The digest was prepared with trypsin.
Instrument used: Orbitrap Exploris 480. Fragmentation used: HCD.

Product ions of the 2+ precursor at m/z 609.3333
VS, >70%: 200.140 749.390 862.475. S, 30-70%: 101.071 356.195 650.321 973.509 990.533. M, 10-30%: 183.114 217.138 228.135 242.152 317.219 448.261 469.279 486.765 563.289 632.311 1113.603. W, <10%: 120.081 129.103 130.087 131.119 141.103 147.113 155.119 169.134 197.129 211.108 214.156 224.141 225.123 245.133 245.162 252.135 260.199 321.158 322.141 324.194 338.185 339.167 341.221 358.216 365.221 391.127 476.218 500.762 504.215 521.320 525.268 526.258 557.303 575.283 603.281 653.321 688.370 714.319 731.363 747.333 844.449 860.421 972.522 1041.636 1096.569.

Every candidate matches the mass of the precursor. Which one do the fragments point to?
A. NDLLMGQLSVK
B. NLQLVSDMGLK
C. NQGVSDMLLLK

Selected: B, NLQLVSDMGLK.

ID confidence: firm, 99%
Matched peaks: {"y1": 147.113, "y2": 260.199, "y3": 317.219, "y4": 448.261, "y5": 563.289, "y6": 650.321, "y7": 749.390, "y8": 862.475, "y9": 990.533, "b2": 228.135, "b3": 356.195, "b4": 469.279, "y1-H2O": 129.103, "y1-NH3": 130.087, "y6-H2O": 632.311, "y9-H2O": 972.522, "y9-NH3": 973.509, "y9-H2O 2+": 486.765, "b2-NH3": 211.108, "b3-H2O": 338.185, "b3-NH3": 339.167, "a2": 200.140, "LQ-CO internal": 214.156, "LQ internal": 242.152, "QLV internal": 341.221, "SDMG internal": 391.127, "imm(Q)": 101.071}